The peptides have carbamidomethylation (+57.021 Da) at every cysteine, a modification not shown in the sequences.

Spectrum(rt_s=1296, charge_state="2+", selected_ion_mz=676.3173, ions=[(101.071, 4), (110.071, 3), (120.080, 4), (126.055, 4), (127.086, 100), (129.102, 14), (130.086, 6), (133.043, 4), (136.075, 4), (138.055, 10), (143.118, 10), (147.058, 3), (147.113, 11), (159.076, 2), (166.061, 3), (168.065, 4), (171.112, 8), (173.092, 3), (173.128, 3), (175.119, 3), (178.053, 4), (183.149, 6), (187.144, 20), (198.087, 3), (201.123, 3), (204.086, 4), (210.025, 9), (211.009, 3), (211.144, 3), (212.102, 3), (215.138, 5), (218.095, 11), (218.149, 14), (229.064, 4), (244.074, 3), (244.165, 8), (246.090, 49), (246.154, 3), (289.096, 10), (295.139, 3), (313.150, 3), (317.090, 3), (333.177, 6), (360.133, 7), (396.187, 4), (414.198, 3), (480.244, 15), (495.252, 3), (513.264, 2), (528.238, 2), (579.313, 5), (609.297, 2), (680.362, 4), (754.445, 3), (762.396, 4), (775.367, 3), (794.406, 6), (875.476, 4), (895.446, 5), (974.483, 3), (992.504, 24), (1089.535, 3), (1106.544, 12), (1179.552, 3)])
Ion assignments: 147.113 [y1], 218.149 [y2], 333.177 [y3], 480.244 [y4], 579.313 [y5], 680.362 [y6], 794.406 [y7], 895.446 [y8], 992.504 [y9], 1106.544 [y10], 246.090 [b2], 360.133 [b3], 129.102 [y1-H2O], 130.086 [y1-NH3], 201.123 [y2-NH3], 218.095 [a2], 295.139 [internal-NPT-H2O], 313.150 [internal-NPT], 414.198 [internal-PTNT], 513.264 [internal-PTNTV], 120.080 [imm. F]
Putative IDs:
1) [+43.0058]-AMNPTNTVFDAK [very high, 99%]
Modified residues: carbamylation on the N-terminus | Precursor mass error: -2.8 ppm | Bonds covered: 10 of 11 | Protein match: Heat shock cognate 71 kDa protein (HSPA8, P11142) | Precursor neutral mass: 1350.620 Da

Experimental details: Taxonomy: Homo sapiens. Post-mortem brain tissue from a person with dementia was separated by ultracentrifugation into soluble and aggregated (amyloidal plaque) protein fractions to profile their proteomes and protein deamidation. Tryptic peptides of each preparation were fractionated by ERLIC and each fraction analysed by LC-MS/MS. The spectra were recorded with HCD fragmentation.